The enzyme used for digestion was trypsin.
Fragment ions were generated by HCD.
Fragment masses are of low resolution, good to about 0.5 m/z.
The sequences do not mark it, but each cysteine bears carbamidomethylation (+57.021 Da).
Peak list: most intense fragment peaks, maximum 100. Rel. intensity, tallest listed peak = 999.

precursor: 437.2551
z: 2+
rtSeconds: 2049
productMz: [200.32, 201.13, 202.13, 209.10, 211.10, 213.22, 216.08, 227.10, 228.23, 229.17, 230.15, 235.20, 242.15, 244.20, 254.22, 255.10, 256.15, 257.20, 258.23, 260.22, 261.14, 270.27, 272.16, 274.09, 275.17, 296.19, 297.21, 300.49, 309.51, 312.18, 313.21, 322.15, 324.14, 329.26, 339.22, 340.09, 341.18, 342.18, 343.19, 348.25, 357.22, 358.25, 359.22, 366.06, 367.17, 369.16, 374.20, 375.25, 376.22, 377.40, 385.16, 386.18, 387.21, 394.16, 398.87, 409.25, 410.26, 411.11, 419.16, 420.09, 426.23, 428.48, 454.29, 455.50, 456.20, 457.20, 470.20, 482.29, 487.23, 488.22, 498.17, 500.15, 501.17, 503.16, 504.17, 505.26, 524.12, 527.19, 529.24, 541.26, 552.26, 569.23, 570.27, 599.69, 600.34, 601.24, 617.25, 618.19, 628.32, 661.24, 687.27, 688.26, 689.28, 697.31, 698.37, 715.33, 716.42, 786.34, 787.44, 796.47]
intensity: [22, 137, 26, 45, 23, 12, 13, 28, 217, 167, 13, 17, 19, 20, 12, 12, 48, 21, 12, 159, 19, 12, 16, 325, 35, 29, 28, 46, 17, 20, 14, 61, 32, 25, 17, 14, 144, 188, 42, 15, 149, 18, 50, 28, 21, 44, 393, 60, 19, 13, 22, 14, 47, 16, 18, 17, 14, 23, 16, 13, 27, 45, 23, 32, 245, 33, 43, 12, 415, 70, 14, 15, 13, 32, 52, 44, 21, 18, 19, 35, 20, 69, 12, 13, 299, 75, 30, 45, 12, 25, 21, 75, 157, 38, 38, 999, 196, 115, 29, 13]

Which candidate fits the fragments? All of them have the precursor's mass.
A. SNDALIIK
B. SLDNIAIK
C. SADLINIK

The answer is C.

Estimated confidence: 99%
Interpreted peaks:
y(6) 715.33
y(4) 487.23
y(3) 374.20
b(3) 274.09
y(5) 600.34
y(6) iso1 716.42
y(2) 260.22
y(3)-NH3 357.22
y(7) 786.34
y(5) iso1 601.24
y(4) iso1 488.22
y(3) iso1 375.25
b(4) 387.21
b(4)-H2O 369.16
y(4)-NH3 470.20
y(7) iso1 787.44
y(3)-NH3 iso1 358.25